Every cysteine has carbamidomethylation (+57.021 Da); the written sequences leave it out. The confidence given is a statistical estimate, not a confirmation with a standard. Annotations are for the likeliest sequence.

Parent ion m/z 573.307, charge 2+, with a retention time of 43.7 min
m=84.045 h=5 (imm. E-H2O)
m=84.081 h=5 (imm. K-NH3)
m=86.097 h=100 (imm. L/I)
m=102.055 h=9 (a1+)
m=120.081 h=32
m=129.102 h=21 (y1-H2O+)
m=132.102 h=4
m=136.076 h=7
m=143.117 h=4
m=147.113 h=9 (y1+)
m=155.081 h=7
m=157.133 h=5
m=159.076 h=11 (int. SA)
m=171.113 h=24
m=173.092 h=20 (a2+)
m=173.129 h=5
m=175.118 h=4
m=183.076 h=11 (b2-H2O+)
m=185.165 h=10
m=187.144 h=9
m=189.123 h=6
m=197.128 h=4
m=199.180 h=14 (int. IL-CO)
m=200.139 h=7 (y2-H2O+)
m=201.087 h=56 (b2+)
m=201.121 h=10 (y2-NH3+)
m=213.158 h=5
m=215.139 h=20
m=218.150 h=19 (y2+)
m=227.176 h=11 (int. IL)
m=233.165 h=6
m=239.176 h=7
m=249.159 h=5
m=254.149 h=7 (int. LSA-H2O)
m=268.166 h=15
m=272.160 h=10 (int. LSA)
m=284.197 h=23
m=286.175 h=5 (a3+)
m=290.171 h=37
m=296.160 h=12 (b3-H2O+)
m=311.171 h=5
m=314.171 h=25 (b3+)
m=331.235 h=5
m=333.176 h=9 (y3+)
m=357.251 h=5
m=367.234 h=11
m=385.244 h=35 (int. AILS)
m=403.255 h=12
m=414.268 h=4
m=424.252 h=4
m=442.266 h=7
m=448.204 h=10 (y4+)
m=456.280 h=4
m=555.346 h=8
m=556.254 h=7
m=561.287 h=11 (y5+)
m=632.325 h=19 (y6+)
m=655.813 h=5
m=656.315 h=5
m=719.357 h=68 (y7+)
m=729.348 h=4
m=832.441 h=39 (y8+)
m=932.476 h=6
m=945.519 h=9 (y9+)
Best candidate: EAILSALDDAK
Conf.: secure
Modifications: none; Backbone bonds with an ion: 9 of 10; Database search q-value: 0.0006; Protein match: Sterol carrier protein 2 (PSYICH_LOCUS1691, A0A9P0CAQ4); Position in protein: 30-40; Taxon: Psylliodes chrysocephalus; Measured neutral mass: 1144.599 Da; Order not shown by the fragments: E1-A2

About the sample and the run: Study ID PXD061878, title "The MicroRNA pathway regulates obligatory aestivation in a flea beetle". Sample origin: Psylliodes chrysocephalus. Proteolysis was carried out with trypsin. Spectra were acquired by HCD fragmentation; the instrument was Q Exactive.